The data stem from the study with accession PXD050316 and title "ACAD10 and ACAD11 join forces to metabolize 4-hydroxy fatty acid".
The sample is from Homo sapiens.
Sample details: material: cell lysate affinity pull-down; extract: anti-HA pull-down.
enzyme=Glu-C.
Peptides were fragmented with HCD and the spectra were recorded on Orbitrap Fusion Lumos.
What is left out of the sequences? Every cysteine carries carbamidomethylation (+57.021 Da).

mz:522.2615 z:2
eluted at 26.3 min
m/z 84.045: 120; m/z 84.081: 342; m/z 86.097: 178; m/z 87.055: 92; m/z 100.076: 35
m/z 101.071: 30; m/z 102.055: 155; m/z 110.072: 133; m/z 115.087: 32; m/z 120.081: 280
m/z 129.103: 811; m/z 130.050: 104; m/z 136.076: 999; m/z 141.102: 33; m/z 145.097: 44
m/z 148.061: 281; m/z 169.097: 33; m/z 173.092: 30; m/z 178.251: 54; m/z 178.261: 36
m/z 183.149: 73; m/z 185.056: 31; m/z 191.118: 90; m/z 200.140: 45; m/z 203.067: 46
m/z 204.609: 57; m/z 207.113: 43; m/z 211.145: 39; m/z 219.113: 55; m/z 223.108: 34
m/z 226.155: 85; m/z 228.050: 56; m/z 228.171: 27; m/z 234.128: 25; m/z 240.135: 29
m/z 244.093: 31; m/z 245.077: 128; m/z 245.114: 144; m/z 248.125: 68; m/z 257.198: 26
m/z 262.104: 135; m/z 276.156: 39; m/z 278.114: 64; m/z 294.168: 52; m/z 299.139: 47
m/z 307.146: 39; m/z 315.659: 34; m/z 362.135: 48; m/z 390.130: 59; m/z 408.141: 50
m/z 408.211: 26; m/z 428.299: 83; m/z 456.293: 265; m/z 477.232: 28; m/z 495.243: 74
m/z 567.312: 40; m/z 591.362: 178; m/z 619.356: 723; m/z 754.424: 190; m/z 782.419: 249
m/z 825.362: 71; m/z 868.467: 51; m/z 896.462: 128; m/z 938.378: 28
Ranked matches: {"RISVYYNE": 0.99}
Modified residues: none
Molecular formula: C47H70N12O15
Calculated mass: 1042.5084 Da
Matched intensity: 55%
Backbone bonds with an ion: 4 of 7
Measured neutral mass: 1042.508 Da
Order taken from the database: R1-V4
Peak annotations: y1 +E 148.06 | y2 +N 262.10 | b4 456.29 | b5 +Y 619.36 | b6 +Y 782.42 | b7 +N 896.46 | y1-18 130.05 | y2-18 244.09 | y2-17 245.08 | y3-17 408.14 | a4 428.30 | a5 591.36 | a6 754.42 | a7 868.47 | int. YN 278.11 | Imm-E-18 84.05 | Imm-L/I 86.10 | Imm-N 87.06 | Imm-E 102.06 | Imm-Y 136.08